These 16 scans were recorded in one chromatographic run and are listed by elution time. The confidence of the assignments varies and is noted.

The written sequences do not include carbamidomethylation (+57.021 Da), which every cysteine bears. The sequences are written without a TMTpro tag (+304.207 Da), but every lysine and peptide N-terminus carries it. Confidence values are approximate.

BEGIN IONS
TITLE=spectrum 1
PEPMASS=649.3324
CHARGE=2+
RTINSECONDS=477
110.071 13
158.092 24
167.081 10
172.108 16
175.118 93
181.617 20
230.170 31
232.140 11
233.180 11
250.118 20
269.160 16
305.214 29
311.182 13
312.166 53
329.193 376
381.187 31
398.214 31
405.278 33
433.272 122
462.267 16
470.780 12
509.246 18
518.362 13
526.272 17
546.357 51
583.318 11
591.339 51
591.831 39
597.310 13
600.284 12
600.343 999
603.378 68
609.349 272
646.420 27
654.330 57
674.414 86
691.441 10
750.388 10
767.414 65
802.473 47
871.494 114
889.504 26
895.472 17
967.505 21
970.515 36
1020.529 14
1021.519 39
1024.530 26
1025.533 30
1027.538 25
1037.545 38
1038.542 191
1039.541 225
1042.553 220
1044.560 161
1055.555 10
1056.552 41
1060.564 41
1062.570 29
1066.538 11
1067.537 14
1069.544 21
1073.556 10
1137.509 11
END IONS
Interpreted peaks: y1-NH3 158.092 | y1 175.118 | y2 232.140 | whole tag 305.214 | y3-H2O 311.182 | y3-NH3 312.166 | y3 329.193 | y4-H3PO4 398.214 | a1 405.278 | b1 433.272 | a2 518.362 | y5-H3PO4 526.272 | b2 546.357 | y6-H3PO4 597.310 | precursor-H3PO4++ 600.343 | b3 603.378 | a4 646.420 | y7-H3PO4 654.330 | b4 674.414 | y8-H3PO4 767.414 | b5 802.473 | b6-H3PO4 871.494
Candidate peptides:
* QLGAQS[+79.9663]PGR | 99%
Order not fixed by the main ion series: none

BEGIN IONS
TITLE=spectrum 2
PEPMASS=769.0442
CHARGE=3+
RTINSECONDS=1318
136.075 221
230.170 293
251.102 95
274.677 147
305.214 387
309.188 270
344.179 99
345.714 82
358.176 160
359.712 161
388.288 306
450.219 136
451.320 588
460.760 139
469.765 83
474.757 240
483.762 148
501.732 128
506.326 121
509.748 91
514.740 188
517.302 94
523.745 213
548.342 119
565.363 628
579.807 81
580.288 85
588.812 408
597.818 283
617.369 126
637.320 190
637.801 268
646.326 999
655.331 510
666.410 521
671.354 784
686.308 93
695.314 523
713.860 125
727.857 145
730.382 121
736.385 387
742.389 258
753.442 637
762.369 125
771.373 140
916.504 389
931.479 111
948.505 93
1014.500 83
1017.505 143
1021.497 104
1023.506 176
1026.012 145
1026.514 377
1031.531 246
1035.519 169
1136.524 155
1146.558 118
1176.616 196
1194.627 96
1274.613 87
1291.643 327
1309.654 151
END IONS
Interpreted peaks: immonium Y 136.075 | int. YS 251.102 | b2++ 274.677 | whole tag 305.214 | b3-H3PO4++ 309.188 | int. TEL 344.179 | b3++ 358.176 | b4-H3PO4++ 359.712 | b5-H2O++ 450.219 | y1 451.320 | b6-H3PO4++ 474.757 | b6-H2O++ 514.740 | b6++ 523.745 | b2 548.342 | y2 565.363 | b7++ 580.288 | b8-H3PO4++ 588.812 | b3-H3PO4 617.369 | b8++ 637.801 | b9-H3PO4++ 646.326 | y3 666.410 | b9-H2O++ 686.308 | b9++ 695.314 | b10-H3PO4++ 727.857 | precursor-H3PO4+++ 736.385 | y4 753.442 | b11-H3PO4++ 771.373 | y5 916.504 | b6-H3PO4 948.505 | y6-NH3 1014.500 | y6 1031.531 | y7 1146.558 | b8-H3PO4 1176.616 | b9-H3PO4 1291.643
Candidate peptides:
* SRS[+79.9663]TTELDDYSTNK | 85%
* S[+79.9663]RSTTELDDYSTNK | 15%
The peaks do not settle the modification site.
Order not fixed by the main ion series: S1-R2, T4-E6

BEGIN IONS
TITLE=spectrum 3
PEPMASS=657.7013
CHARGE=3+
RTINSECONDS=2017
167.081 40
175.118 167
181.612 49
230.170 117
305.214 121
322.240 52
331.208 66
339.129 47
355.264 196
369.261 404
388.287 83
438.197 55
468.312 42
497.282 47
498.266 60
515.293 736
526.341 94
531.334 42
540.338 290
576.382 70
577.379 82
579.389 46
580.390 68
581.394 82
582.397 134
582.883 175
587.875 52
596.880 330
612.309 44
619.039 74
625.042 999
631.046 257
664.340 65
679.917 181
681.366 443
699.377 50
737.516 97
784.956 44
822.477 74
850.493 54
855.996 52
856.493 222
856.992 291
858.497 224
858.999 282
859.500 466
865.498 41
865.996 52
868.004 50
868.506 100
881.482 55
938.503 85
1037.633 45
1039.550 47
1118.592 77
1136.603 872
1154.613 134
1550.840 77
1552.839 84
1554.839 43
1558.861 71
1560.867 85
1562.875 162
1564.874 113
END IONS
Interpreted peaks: y1 175.118 | whole tag 305.214 | y3 331.208 | b1++ 369.261 | b3++ 468.312 | y5-H2O 497.282 | y5-NH3 498.266 | y5 515.293 | b5-H2O++ 531.334 | b5++ 540.338 | b6-H2O++ 587.875 | b6++ 596.880 | precursor-H3PO4+++ 625.042 | b8-H3PO4++ 679.917 | y7-H3PO4 681.366 | b1 737.516 | y9-H3PO4 881.482 | y10-H3PO4 938.503 | y11-H3PO4 1039.550 | y12-H3PO4 1136.603
Candidate peptides:
* KPTGSLPS[+79.9663]PSGVR | 95%
Order not fixed by the main ion series: P2-T3, G4-S5, P7-S8, P9-S10, G11-V12

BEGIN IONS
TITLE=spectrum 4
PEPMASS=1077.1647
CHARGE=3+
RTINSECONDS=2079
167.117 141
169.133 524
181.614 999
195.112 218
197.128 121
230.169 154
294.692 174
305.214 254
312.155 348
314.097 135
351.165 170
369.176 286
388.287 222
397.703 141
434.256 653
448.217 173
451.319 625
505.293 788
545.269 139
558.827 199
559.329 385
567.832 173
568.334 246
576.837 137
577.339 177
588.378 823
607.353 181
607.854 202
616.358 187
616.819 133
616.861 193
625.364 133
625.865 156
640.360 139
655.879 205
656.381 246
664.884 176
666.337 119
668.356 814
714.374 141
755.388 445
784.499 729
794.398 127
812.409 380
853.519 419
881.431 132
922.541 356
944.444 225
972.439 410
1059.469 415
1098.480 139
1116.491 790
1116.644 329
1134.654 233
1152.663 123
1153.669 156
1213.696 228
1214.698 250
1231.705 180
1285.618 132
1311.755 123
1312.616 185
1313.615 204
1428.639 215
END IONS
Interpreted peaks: int. PP-CO 167.117 | int. PV-CO 169.133 | int. PP 195.112 | int. PV 197.128 | y2++ 294.692 | whole tag 305.214 | int. PVD 312.155 | int. GPVD 369.176 | b1 434.256 | y1 451.319 | b2 505.293 | y8-H3PO4++ 567.832 | y2 588.378 | y9-H3PO4++ 616.358 | y8++ 616.819 | y9-H3PO4++ isotope 616.861 | a3 640.360 | y10-H3PO4++ 664.884 | b3 668.356 | b4 755.388 | y4 784.499 | b5-H2O 794.398 | b5 812.409 | y5-H3PO4 853.519 | a6 944.444 | b6 972.439 | b7 1059.469 | b8-H2O 1098.480 | b8 1116.491 | y8-H3PO4 1134.654 | y9-H3PO4 1231.705 | b10 1312.616 | b10 isotope 1313.615
Candidate peptides:
* EAYSGCSGPVDSECPPPPSS[+79.9663]PVHK | 95%
Order not fixed by the main ion series: P9-V10, D11-P16, P17-S20, P21-V22

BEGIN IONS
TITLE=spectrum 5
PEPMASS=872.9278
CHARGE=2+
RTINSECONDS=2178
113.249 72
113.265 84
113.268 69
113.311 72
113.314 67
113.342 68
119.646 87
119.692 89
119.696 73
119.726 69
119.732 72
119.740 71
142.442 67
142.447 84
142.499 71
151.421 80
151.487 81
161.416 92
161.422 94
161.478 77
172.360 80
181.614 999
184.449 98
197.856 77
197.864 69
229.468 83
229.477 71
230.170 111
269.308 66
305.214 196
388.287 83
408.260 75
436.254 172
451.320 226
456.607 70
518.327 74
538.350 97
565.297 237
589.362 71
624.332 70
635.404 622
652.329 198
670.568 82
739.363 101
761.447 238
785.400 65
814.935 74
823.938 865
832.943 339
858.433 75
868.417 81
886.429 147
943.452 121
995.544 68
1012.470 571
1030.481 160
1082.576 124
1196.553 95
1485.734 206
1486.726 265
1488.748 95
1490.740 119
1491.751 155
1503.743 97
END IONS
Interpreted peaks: whole tag 305.214 | a1 408.260 | b1 436.254 | y1 451.320 | y2 538.350 | b2 565.297 | a3 624.332 | y3 635.404 | b3 652.329 | b4 739.363 | y5-H3PO4 761.447 | precursor-H3PO4++ 823.938 | a5 858.433 | b5-H2O 868.417 | b5 886.429 | b6 943.452 | y7-H3PO4 995.544 | b7-H3PO4 1012.470 | y8-H3PO4 1082.576 | b9-H3PO4 1196.553
Candidate peptides:
* MESSFGS[+79.9663]PSK | 99%
Order not fixed by the main ion series: none

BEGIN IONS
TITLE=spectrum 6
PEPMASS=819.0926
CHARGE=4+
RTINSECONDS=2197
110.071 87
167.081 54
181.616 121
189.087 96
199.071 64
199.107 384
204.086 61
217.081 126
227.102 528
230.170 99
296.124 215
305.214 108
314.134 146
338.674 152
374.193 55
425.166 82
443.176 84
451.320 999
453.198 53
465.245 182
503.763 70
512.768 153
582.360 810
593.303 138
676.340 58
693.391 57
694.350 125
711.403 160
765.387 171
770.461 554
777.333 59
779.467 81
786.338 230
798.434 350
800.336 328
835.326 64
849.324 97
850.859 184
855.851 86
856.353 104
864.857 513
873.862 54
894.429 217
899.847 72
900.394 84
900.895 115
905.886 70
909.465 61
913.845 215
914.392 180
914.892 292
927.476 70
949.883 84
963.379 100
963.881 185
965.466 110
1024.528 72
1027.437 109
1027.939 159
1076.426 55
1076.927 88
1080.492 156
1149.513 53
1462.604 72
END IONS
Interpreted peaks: immonium H 110.071 | int. ES-CO 189.087 | int. ES-H2O 199.071 | int. PE-CO 199.107 | int. ES 217.081 | int. PE 227.102 | int. PES-H2O 296.124 | whole tag 305.214 | int. PES 314.134 | int. EPES 443.176 | y1 451.320 | int. PEPE 453.198 | b1 465.245 | y6-H2O++ 503.763 | y6++ 512.768 | y2 582.360 | b2 593.303 | b3-H2O 676.340 | y3-H2O 693.391 | b3 694.350 | y3 711.403 | b4 765.387 | y4 798.434 | b12-H3PO4++ 849.324 | b5 894.429 | y5-H2O 909.465 | b13-H3PO4++ 913.845 | y5 927.476 | b14-H3PO4++ 963.379 | b14-H3PO4++ isotope 963.881 | b6 965.466 | y6 1024.528 | b16-H3PO4++ 1076.426 | b16-H3PO4++ isotope 1076.927 | b7 1080.492 | b8-H3PO4 1149.513
Candidate peptides:
* CQTAEADS[+79.9663]ES[+79.9663]DHEVPEPESEMK | 99%
Order not fixed by the main ion series: S8-E16

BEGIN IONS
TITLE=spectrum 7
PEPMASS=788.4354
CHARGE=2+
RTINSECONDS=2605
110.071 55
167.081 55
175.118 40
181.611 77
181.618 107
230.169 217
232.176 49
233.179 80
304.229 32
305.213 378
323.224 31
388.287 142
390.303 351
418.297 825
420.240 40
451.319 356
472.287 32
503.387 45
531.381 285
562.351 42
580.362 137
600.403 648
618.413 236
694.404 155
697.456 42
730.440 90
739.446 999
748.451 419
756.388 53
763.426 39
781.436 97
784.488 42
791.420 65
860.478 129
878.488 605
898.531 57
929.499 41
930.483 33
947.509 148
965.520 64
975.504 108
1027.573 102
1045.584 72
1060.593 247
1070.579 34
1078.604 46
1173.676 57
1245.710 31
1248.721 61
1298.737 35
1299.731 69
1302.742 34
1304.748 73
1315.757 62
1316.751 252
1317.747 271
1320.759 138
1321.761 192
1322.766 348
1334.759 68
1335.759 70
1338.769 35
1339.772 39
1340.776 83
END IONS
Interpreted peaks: whole tag 305.213 | a1 390.303 | b1 418.297 | y1 451.319 | a2 503.387 | b2 531.381 | y2-H2O 562.351 | y2 580.362 | b3-H3PO4 600.403 | y3 694.404 | b4-H3PO4 697.456 | precursor-H3PO4++ 739.446 | y4-H2O 763.426 | y4 781.436 | b5-H3PO4 784.488 | y5-H2O 860.478 | y5 878.488 | b6-H3PO4 898.531 | y6-H3PO4 947.509 | b7-H3PO4 1027.573 | y7-H3PO4 1060.593
Candidate peptides:
* LLS[+79.9663]PSNEK | 98%
Order not fixed by the main ion series: none

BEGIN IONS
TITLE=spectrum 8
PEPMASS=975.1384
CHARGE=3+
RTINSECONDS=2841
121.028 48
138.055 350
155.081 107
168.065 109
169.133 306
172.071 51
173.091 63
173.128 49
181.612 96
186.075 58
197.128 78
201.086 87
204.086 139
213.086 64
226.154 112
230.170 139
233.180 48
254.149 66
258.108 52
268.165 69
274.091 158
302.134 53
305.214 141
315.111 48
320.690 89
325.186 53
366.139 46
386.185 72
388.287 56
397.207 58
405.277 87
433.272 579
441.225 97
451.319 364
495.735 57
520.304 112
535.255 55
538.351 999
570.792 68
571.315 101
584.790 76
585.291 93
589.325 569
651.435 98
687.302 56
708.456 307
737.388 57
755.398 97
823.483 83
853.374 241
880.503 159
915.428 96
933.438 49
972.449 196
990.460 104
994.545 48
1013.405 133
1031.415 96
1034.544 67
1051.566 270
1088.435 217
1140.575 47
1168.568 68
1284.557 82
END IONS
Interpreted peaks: int. GP 155.081 | int. PV-CO 169.133 | int. GN 172.071 | int. AE-CO 173.091 | int. PV 197.128 | int. AE 201.086 | int. GPV 254.149 | int. PVA 268.165 | int. AET 302.134 | whole tag 305.214 | int. CGP 315.111 | int. GPVA 325.186 | int. PVAE 397.207 | a1 405.277 | b1 433.272 | y1 451.319 | b2 520.304 | y2 538.351 | b3-H3PO4 589.325 | y3 651.435 | b3 687.302 | y4 708.456 | y5 823.483 | b5-H2O 853.374 | y6 880.503 | b6-H3PO4 933.438 | b7-H3PO4 990.460 | y7 994.545 | b6-H2O 1013.405 | b6 1031.415 | y8-NH3 1034.544 | y8 1051.566 | b7 1088.435 | b9 1284.557
Candidate peptides:
* QSS[+79.9663]PSCGPVAETSSIGNGDGISK | 98%
Order not fixed by the main ion series: P4-C6, P8-V9, A10-I15

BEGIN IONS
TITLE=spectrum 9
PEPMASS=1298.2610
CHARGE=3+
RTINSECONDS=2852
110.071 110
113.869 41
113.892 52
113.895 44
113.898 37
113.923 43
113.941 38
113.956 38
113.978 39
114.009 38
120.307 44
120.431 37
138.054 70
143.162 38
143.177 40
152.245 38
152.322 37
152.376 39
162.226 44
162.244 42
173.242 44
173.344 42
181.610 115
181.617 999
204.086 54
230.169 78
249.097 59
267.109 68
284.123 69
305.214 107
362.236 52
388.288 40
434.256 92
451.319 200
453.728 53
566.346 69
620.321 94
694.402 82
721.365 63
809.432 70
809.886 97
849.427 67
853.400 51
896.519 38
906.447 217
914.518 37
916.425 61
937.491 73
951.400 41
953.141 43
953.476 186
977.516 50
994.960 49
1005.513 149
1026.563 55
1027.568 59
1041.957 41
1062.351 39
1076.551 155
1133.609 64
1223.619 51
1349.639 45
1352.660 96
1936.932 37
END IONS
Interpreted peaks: immonium H 110.071 | int. PAD 284.123 | whole tag 305.214 | b1 434.256 | y1 451.319 | y2 566.346 | b3 620.321 | y3 694.402 | b4 721.365 | y4 809.432 | b12++ 809.886 | b5 849.427 | b13++ 853.400 | b6 906.447 | y5 937.491 | a7 977.516 | b16++ 994.960 | b7 1005.513 | b8 1076.551 | y7 1133.609 | b9 1223.619 | b10 1352.660
Candidate peptides:
* EGETQGVAFEHESPADFQNSQS[+79.9663]PVQDQDK | 80%
* EGETQGVAFEHESPADFQNS[+79.9663]QSPVQDQDK | 20%
The peaks do not settle the modification site.

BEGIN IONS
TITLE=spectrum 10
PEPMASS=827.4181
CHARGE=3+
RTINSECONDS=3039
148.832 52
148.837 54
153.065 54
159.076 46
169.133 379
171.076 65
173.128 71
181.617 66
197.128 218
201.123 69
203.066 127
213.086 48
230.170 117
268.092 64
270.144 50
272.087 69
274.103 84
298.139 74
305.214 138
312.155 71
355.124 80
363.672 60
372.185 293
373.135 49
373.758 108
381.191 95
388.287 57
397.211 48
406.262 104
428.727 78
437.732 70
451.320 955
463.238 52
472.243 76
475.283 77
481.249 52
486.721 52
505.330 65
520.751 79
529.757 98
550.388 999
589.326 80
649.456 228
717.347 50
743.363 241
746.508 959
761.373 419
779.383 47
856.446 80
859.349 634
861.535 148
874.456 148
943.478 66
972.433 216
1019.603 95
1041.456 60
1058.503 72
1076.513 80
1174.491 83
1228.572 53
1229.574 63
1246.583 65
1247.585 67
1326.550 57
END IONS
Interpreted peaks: int. SA 159.076 | int. PV-CO 169.133 | int. LS-CO 173.128 | int. PV 197.128 | int. LS 201.123 | int. SD 203.066 | int. DP 213.086 | int. SAD 274.103 | whole tag 305.214 | int. DPV 312.155 | y4++ 373.758 | b1 406.262 | y1 451.320 | b2-H3PO4 475.283 | y2 550.388 | b3-H3PO4 589.326 | y3 649.456 | y4 746.508 | b5-H3PO4 761.373 | b5 859.349 | y5 861.535 | b6-H3PO4 874.456 | b6 972.433 | y7 1019.603 | b7-H2O 1041.456 | b8-H3PO4 1076.513 | b8 1174.491
Candidate peptides:
* TS[+79.9663]NGDLSDSTVSADPVVK | 98%
Order not fixed by the main ion series: S2-D5, S7-D8, S9-V11, S12-A13

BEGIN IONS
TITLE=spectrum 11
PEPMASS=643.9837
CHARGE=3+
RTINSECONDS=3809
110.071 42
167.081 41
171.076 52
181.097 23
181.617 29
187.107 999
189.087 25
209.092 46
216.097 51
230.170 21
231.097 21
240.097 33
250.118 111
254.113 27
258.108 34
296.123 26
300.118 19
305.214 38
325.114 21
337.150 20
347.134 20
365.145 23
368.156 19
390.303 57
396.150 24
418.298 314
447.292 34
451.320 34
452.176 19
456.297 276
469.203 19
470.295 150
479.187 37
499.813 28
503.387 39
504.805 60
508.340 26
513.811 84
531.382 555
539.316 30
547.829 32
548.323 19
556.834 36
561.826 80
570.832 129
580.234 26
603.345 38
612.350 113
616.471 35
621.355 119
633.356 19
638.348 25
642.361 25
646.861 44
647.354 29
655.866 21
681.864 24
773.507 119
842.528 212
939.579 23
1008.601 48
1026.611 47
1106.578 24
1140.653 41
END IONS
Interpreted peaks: int. TS-H2O 171.076 | y2 187.107 | int. TS 189.087 | int. NT 216.097 | int. TE 231.097 | whole tag 305.214 | a1 390.303 | b1 418.298 | a2 503.387 | b2 531.382 | a3 616.471 | b4 773.507 | b5-H3PO4 842.528 | b6-H3PO4 939.579 | b7-H3PO4 1026.611 | b7-H2O 1106.578 | b8-H3PO4 1140.653
Candidate peptides:
* LIIES[+79.9663]PSNTSSTEPA | 99%
Order not fixed by the main ion series: I3-E4, S5-E13, P14-A15

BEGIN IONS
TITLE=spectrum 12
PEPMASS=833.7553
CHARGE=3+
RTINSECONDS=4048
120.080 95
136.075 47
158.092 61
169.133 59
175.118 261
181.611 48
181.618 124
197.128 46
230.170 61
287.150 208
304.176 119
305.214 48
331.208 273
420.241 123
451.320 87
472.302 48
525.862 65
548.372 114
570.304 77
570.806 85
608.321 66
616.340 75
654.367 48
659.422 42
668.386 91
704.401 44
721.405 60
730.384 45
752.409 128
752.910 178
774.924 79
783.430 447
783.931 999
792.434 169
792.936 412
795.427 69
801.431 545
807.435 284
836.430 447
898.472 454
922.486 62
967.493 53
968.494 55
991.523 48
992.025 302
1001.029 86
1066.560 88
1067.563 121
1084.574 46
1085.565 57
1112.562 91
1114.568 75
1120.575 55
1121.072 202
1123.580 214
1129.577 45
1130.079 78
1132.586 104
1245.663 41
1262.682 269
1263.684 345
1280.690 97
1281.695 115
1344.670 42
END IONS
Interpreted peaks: immonium F 120.080 | y1-NH3 158.092 | y1 175.118 | whole tag 305.214 | y3 331.208 | b1 420.241 | b7++ 570.304 | b7++ isotope 570.806 | b3 608.321 | y6 616.340 | b4 721.405 | y7 730.384 | b11-H3PO4++ 752.409 | b11-H3PO4++ isotope 752.910 | y15-H3PO4++ 783.430 | b5 836.430 | y9 898.472 | y10-H3PO4 967.493 | y10-H3PO4 isotope 968.494 | y19-H3PO4++ 991.523 | y11-H3PO4 1066.560 | y13-H3PO4 1262.682 | y13-H3PO4 isotope 1263.684
Candidate peptides:
* DTSLDFRPVVS[+79.9663]PANGVEGVR | 99%
Order not fixed by the main ion series: T2-S3, F6-R7, P8-S11, P12-A13, G15-E17, G18-V19

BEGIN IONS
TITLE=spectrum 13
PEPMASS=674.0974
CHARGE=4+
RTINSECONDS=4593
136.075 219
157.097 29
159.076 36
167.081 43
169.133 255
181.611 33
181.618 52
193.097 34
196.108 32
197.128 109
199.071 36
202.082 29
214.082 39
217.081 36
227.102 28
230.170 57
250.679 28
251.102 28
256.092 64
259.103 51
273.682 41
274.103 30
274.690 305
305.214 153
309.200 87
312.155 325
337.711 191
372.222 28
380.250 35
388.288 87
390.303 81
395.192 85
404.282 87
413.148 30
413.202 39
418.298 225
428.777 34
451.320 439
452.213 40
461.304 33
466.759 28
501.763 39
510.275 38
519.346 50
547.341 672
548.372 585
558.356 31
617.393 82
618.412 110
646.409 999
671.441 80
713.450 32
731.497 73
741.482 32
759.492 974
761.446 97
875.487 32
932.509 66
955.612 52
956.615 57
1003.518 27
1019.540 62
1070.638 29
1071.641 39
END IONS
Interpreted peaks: immonium Y 136.075 | int. TG 159.076 | int. PV-CO 169.133 | int. PV 197.128 | int. DT-H2O 199.071 | int. NS 202.082 | int. DT 217.081 | int. YS 251.102 | int. DTG-H2O 256.092 | int. SGN 259.103 | int. DTG 274.103 | y2++ 274.690 | whole tag 305.214 | y3-H3PO4++ 309.200 | int. PVD 312.155 | y4-H3PO4++ 337.711 | a1 390.303 | int. PVDT 413.202 | b1 418.298 | y1 451.320 | y7-H3PO4++ 466.759 | y8-H3PO4++ 510.275 | a2 519.346 | b2 547.341 | y2 548.372 | y3-H3PO4 617.393 | a3 618.412 | b3 646.409 | a4 731.497 | b4-H2O 741.482 | b4 759.492 | y5-H3PO4 761.446 | y6-H3PO4 875.487 | y7-H3PO4 932.509 | b6 955.612 | b6 isotope 956.615 | y8-H3PO4 1019.540 | b7 1070.638
Candidate peptides:
* IEVLPVDTGAGGYSGNSGS[+79.9663]PK | 99%
Order not fixed by the main ion series: P5-V6, T8-S19

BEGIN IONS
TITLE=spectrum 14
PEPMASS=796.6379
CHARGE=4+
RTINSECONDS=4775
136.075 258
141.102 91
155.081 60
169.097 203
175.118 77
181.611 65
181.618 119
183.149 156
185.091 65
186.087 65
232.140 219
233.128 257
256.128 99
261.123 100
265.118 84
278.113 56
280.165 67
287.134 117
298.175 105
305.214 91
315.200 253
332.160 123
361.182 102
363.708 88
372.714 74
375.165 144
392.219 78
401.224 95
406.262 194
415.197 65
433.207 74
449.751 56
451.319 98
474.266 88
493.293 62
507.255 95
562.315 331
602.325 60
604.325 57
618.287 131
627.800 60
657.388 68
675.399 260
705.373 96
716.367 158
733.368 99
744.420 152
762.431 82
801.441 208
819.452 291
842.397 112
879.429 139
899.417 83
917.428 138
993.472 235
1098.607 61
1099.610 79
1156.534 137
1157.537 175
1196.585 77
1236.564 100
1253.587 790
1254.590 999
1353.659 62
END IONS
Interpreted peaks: immonium Y 136.075 | int. PA-CO 141.102 | int. GP 155.081 | int. PA 169.097 | y1 175.118 | int. SP 185.091 | int. GQ 186.087 | y2 232.140 | int. PY-CO 233.128 | int. SPA 256.128 | int. PY 261.123 | int. YT 265.118 | int. YN 278.113 | int. PLS-H2O 280.165 | int. TGQ 287.134 | int. PLS 298.175 | whole tag 305.214 | int. PAY 332.160 | y3 361.182 | int. PYN 375.165 | b1 406.262 | int. PAYT 433.207 | y4 474.266 | b2 493.293 | b3-H3PO4 562.315 | y5 602.325 | y10-H2O++ 618.287 | b4-H3PO4 675.399 | y6 716.367 | b5-H3PO4 762.431 | b6-H3PO4 819.452 | b5-H2O 842.397 | y7 879.429 | b6-H2O 899.417 | b6 917.428 | y8 993.472 | y9 1156.534 | y9 isotope 1157.537 | b9-H2O 1196.585 | y10-NH3 1236.564 | y10 1253.587 | y10 isotope 1254.590
Candidate peptides:
* TSS[+79.9663]ISGPLSPAYTGQVPYNYNQLEGR | 90%
Order not fixed by the main ion series: S3-G6, P7-V16

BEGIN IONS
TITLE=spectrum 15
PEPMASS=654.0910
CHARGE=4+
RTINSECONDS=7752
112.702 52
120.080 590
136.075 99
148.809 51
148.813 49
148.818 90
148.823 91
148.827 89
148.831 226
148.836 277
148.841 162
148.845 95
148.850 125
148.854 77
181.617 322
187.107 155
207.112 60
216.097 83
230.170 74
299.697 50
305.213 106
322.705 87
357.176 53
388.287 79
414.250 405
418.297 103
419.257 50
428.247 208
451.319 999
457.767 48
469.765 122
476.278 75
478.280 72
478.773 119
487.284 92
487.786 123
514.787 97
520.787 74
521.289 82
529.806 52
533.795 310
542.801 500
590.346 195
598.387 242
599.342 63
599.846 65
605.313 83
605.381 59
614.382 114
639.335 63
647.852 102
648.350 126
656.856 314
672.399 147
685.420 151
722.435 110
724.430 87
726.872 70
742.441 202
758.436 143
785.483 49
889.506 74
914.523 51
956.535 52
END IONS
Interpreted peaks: immonium F 120.080 | y2++ 299.697 | whole tag 305.213 | int. QID 357.176 | b1 418.297 | y1 451.319 | b3 590.346 | y2 598.387 | y3 685.420 | y4-H2O 724.430 | y4 742.441 | b5-H3PO4 758.436 | y5 889.506 | b7-H3PO4 956.535
Candidate peptides:
* LGDVS[+79.9663]PTQIDVSQFGSFK | 99%
Order not fixed by the main ion series: G2-D3, V4-Q13

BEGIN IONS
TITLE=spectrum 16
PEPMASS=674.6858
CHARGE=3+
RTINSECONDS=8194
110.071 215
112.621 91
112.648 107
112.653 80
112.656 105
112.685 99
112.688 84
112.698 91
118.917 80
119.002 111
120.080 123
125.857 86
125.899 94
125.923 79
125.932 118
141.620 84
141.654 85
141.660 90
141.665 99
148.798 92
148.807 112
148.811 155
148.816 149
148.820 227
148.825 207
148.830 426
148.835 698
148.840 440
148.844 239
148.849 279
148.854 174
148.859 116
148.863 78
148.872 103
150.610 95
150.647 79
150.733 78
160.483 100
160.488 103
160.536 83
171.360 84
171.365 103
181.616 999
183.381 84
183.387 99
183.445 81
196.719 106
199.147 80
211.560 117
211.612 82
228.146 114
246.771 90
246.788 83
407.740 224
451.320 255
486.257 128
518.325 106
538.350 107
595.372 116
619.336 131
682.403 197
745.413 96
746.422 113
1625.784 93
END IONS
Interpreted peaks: y1 451.320 | b3 518.325 | y2 538.350 | y3 595.372 | y4 682.403 | b6-H3PO4 745.413
Candidate peptides:
* GGVTGS[+79.9663]PEASISGSK | 75%
* GGVT[+79.9663]GSPEASISGSK | 15%
The peaks do not settle the modification site.

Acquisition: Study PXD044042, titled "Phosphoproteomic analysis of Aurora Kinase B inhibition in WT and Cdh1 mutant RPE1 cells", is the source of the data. The origin of the sample is Homo sapiens. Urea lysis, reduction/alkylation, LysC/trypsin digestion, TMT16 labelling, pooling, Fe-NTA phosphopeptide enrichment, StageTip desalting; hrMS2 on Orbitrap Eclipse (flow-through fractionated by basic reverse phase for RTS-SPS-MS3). Experimental condition: strain: RPE1; material: cells; tmt mix: wild type and Cdh1 mutant, barasertib and untreated. The protease here was trypsin. Tandem mass spectra were obtained on Orbitrap Eclipse by means of HCD fragmentation.